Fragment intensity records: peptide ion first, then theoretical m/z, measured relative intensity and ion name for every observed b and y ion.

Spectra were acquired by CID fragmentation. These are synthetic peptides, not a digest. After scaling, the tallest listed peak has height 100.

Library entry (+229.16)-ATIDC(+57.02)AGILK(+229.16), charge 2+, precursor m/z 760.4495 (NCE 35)
301.207 / 11 (b1)
376.276 / 31 (y1)
402.255 / 16 (b2)
489.360 / 32 (y2)
515.339 / 13 (b3)
602.444 / 7 (y3)
630.366 / 100 (b4)
659.465 / 26 (y4)
730.502 / 14 (y5)
790.397 / 13 (b5)
861.434 / 15 (b6)
890.533 / 94 (y6)
918.455 / 20 (b7)
1005.560 / 34 (y7)
1031.539 / 32 (b8)
1118.644 / 14 (y8)
1144.623 / 28 (b9)
1219.692 / 22 (y9)

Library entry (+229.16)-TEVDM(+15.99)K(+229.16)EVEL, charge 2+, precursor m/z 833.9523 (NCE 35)
331.218 / 4 (b1)
360.213 / 3 (y3)
460.260 / 18 (b2)
489.255 / 4 (y4)
559.329 / 13 (b3)
589.828 / 9 (b6++)
604.326 / 4 (y8++)
654.349 / 39 (b7++)
668.847 / 4 (y9++)
674.356 / 90 (b4)
703.884 / 55 (b8++)
768.405 / 100 (b9++)
821.391 / 3 (b5)
846.513 / 6 (y5)
993.549 / 42 (y6)
1108.576 / 9 (y7)
1207.644 / 9 (y8)
1336.687 / 4 (y9)

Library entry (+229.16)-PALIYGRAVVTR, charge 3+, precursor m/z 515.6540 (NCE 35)
175.119 / 24 (y1)
188.121 / 3 (y3++)
237.655 / 1 (y4++)
276.167 / 6 (y2)
327.223 / 1 (b1)
351.224 / 4 (y6++)
375.235 / 18 (y3)
379.735 / 6 (y7++)
398.260 / 68 (b2)
461.267 / 7 (y8++)
474.303 / 24 (y4)
500.811 / 71 (b7++)
511.344 / 1 (b3)
536.329 / 18 (b8++)
545.341 / 52 (y5)
574.351 / 16 (y10++)
585.863 / 64 (b9++)
609.870 / 9 (y11++)
624.428 / 83 (b4)
635.398 / 100 (b10++)
685.922 / 63 (b11++)
701.442 / 1 (y6)
758.463 / 1 (y7)
787.492 / 12 (b5)
844.513 / 7 (b6)
921.526 / 1 (y8)
1034.611 / 1 (y9)
1170.720 / 2 (b9)

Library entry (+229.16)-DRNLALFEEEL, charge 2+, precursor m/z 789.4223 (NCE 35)
345.197 / 9 (b1)
390.187 / 1 (y3)
400.235 / 5 (b5++)
456.777 / 6 (b6++)
501.298 / 2 (b2)
519.230 / 1 (y4)
530.311 / 11 (b7++)
594.832 / 37 (b8++)
615.341 / 2 (b3)
659.354 / 63 (b9++)
666.298 / 2 (y5)
723.875 / 100 (b10++)
728.425 / 4 (b4)
799.462 / 5 (b5)
912.546 / 13 (b6)
1059.615 / 9 (b7)
1188.657 / 7 (b8)
1233.647 / 7 (y10)
1317.700 / 3 (b9)

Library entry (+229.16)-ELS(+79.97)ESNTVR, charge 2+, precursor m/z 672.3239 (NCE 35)
245.143 / 3 (y4++)
274.187 / 18 (y2)
288.659 / 12 (y5++)
353.180 / 3 (y6++)
359.213 / 30 (b1)
375.235 / 25 (y3)
436.679 / 6 (y7++)
472.297 / 40 (b2)
489.278 / 29 (y4)
493.221 / 10 (y8++)
576.310 / 64 (y5)
639.295 / 100 (b3)
705.353 / 49 (y6)
768.338 / 25 (b4)
855.370 / 10 (b5)
872.351 / 19 (y7)
969.413 / 18 (b6)
985.435 / 14 (y8)
1070.460 / 16 (b7)
1169.529 / 23 (b8)

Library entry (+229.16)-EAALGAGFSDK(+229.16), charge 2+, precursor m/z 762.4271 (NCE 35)
359.213 / 41 (b1)
376.276 / 100 (y1)
430.250 / 44 (b2)
491.303 / 10 (y2)
501.287 / 82 (b3)
578.335 / 23 (y3)
614.371 / 61 (b4)
671.393 / 44 (b5)
725.403 / 13 (y4)
742.430 / 25 (b6)
782.425 / 54 (y5)
799.451 / 19 (b7)
853.462 / 27 (y6)
910.483 / 94 (y7)
946.520 / 16 (b8)
1023.567 / 43 (y8)
1033.552 / 8 (b9)
1094.604 / 28 (y9)
1148.578 / 79 (b10)
1165.641 / 32 (y10)

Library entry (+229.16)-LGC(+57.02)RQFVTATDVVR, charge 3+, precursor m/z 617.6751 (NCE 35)
175.119 / 1 (y1)
343.254 / 2 (b1)
358.707 / 5 (b4++)
373.256 / 20 (y3)
400.276 / 2 (b2)
422.737 / 2 (b5++)
488.283 / 3 (y4)
496.271 / 3 (b6++)
545.805 / 7 (b7++)
560.306 / 3 (b3)
589.330 / 4 (y5)
596.329 / 11 (b8++)
631.847 / 3 (b9++)
660.367 / 5 (y6)
682.371 / 3 (b10++)
716.407 / 1 (b4)
739.885 / 100 (b11++)
754.886 / 6 (y13++)
761.415 / 12 (y7)
789.419 / 21 (b12++)
838.953 / 6 (b13++)
860.484 / 5 (y8)
1007.552 / 3 (y9)
1135.611 / 3 (y10)

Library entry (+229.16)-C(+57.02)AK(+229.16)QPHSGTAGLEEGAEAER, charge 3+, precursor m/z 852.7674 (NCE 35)
375.199 / 26 (y3)
390.201 / 9 (b1)
409.752 / 9 (b3++)
461.238 / 6 (b2)
473.781 / 38 (b4++)
502.238 / 3 (y9++)
504.241 / 9 (y4)
522.307 / 3 (b5++)
530.749 / 3 (y10++)
566.267 / 6 (y11++)
575.278 / 3 (y5)
590.837 / 68 (b6++)
616.791 / 6 (y12++)
632.300 / 53 (y6)
634.353 / 29 (b7++)
662.863 / 15 (b8++)
713.387 / 32 (b9++)
748.906 / 53 (b10++)
757.348 / 18 (y15++)
761.342 / 41 (y7)
777.417 / 35 (b11++)
805.874 / 50 (y16++)
818.496 / 24 (b3)
833.959 / 85 (b12++)
869.903 / 3 (y17++)
890.385 / 35 (y8)
898.480 / 56 (b13++)
946.554 / 50 (b4)
963.001 / 38 (b14++)
991.512 / 9 (b15++)
1003.469 / 15 (y9)
1027.031 / 26 (b16++)
1043.607 / 3 (b5)
1048.532 / 12 (y18++)
1060.491 / 50 (y10)
1084.051 / 24 (y19++)
1091.552 / 56 (b17++)
1127.070 / 21 (b18++)
1131.528 / 24 (y11)
1180.666 / 9 (b6)
1191.592 / 100 (b19++)
1232.575 / 15 (y12)
1289.597 / 38 (y13)
1376.629 / 47 (y14)
1610.740 / 15 (y16)

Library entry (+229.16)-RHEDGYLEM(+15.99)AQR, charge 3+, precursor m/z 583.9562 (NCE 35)
384.204 / 100 (b4++)
494.246 / 8 (b6++)
550.788 / 31 (b7++)
615.309 / 23 (b8++)
788.375 / 8 (b11++)
983.461 / 15 (y8)

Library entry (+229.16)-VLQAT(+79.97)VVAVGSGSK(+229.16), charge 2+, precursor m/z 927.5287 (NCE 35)
329.239 / 19 (b1)
376.276 / 37 (y1)
442.323 / 24 (b2)
463.308 / 6 (y2)
467.282 / 1 (y8++)
520.329 / 12 (y3)
570.381 / 38 (b3)
607.361 / 14 (y4)
641.418 / 32 (b4)
642.842 / 10 (y11++)
664.383 / 90 (y5)
706.871 / 3 (y12++)
763.451 / 49 (y6)
822.432 / 21 (b5)
834.488 / 100 (y7)
933.557 / 50 (y8)
1020.569 / 44 (b7)
1032.625 / 75 (y9)
1091.606 / 20 (b8)
1190.675 / 35 (b9)
1213.639 / 6 (y10)
1247.696 / 6 (b10)
1284.676 / 8 (y11)
1334.728 / 2 (b11)
1391.750 / 2 (b12)
1412.735 / 1 (y12)
1478.782 / 6 (b13)
1525.819 / 11 (y13)

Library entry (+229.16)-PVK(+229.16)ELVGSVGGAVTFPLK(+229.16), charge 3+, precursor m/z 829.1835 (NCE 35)
376.276 / 22 (y1)
456.800 / 4 (b4++)
467.302 / 1 (y6++)
489.360 / 5 (y2)
513.342 / 5 (b5++)
559.842 / 1 (y9++)
562.876 / 14 (b6++)
586.413 / 55 (y3)
591.387 / 9 (b7++)
634.903 / 22 (b8++)
652.892 / 7 (y11++)
681.403 / 3 (y12++)
684.437 / 24 (b9++)
712.948 / 22 (b10++)
730.937 / 7 (y13++)
733.481 / 27 (y4)
741.458 / 39 (b11++)
776.977 / 100 (b12++)
783.549 / 8 (b3)
787.479 / 9 (y14++)
834.529 / 14 (y5)
852.001 / 4 (y15++)
877.035 / 27 (b14++)
912.592 / 5 (b4)
933.597 / 14 (y6)
950.569 / 24 (b15++)
999.095 / 4 (b16++)
1004.634 / 5 (y7)
1025.676 / 7 (b5)
1030.630 / 5 (y16++)
1055.637 / 9 (b17++)
1061.656 / 7 (y8)
1080.164 / 3 (y17++)
1118.677 / 19 (y9)
1124.744 / 5 (b6)
1181.766 / 4 (b7)
1217.745 / 1 (y10)
1268.798 / 1 (b8)
1361.799 / 3 (y12)
1367.866 / 1 (b9)

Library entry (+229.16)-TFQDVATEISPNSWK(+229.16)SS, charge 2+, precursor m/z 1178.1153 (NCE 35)
478.286 / 2 (b2)
550.340 / 7 (y3)
606.345 / 6 (b3)
721.372 / 66 (b4)
736.419 / 7 (y4)
820.440 / 24 (b5)
823.451 / 7 (y5)
875.446 / 5 (y14++)
891.477 / 25 (b6)
937.494 / 4 (y6)
939.476 / 5 (y15++)
992.525 / 19 (b7)
1013.010 / 14 (y16++)
1034.547 / 52 (y7)
1082.078 / 45 (b15++)
1121.568 / 100 (b8)
1125.594 / 71 (b16++)
1234.652 / 70 (b9)
1321.684 / 30 (b10)
1363.706 / 18 (y10)
1418.736 / 1 (b11)
1464.753 / 25 (y11)
1532.779 / 4 (b12)
1535.790 / 29 (y12)
1619.811 / 2 (b13)
1634.859 / 36 (y13)
1749.886 / 10 (y14)
1805.891 / 4 (b14)
1877.944 / 4 (y15)

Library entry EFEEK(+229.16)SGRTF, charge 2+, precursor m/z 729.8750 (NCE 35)
267.134 / 5 (y2)
277.118 / 1 (b2)
284.148 / 2 (y5++)
406.161 / 3 (b3)
423.235 / 3 (y3)
462.777 / 41 (y6++)
480.257 / 4 (y4)
490.250 / 2 (b6++)
518.761 / 7 (b7++)
527.298 / 51 (y7++)
535.203 / 4 (b4)
567.289 / 12 (y5)
591.819 / 19 (y8++)
596.812 / 51 (b8++)
647.335 / 57 (b9++)
665.354 / 100 (y9++)
892.461 / 10 (b5)
924.546 / 2 (y6)
979.493 / 6 (b6)
1036.515 / 6 (b7)
1053.589 / 3 (y7)
1182.632 / 3 (y8)

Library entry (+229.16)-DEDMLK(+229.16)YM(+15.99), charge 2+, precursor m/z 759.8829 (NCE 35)
329.117 / 1 (y2)
345.197 / 23 (b1)
474.240 / 10 (b2)
587.788 / 1 (y7++)
589.267 / 72 (b3)
595.828 / 55 (b6++)
677.360 / 100 (b7++)
686.374 / 39 (y3)
799.459 / 4 (y4)
833.391 / 11 (b5)
930.499 / 30 (y5)
1045.526 / 6 (y6)
1174.569 / 6 (y7)
1190.649 / 2 (b6)